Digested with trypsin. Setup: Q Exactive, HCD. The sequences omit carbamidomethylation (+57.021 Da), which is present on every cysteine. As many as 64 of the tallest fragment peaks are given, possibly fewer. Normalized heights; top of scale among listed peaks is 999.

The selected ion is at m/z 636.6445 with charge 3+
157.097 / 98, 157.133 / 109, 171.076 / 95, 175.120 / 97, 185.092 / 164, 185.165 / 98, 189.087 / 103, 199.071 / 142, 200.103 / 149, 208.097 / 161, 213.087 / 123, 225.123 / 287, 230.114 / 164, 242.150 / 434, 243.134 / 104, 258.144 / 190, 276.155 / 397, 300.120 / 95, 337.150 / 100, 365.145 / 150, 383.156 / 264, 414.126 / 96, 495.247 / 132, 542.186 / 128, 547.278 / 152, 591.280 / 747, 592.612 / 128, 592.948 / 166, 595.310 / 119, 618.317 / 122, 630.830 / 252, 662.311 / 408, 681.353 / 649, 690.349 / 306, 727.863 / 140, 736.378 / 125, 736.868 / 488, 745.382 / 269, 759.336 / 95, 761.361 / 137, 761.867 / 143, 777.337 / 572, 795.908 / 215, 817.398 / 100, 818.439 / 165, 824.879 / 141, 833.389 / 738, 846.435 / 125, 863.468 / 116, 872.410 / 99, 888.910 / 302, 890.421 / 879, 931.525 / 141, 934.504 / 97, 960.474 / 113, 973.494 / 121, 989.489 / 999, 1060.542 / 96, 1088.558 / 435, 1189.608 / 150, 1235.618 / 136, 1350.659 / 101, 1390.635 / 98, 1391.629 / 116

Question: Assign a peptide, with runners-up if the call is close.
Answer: ESTTQTAEELKVPSMEK [confident]

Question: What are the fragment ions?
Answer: 276.155 = y2 | 591.280 = y5 | 690.349 = y6 | 818.439 = y7 | 931.525 = y8 | 1189.608 = y10 | 595.310 = y10++ | 630.830 = y11++ | 681.353 = y12++ | 745.382 = y13++ | 795.908 = y14++ | 846.435 = y15++ | 258.144 = y2-H2O | 736.378 = y13-H2O++ | 736.868 = y13-NH3++ | 199.071 = b2-H2O | 300.120 = b3-H2O | 872.410 = b16-H2O++ | 189.087 = a2
Likely also present: LQGSGNDFVVIDDRDEK, 3+, precursor 636.31. Ions: 242.150 = b2 | 662.311 = y5 | 777.337 = y6 | 890.421 = y7 | 989.489 = y8 | 1088.558 = y9 | 1235.618 = y10 | 1350.659 = y11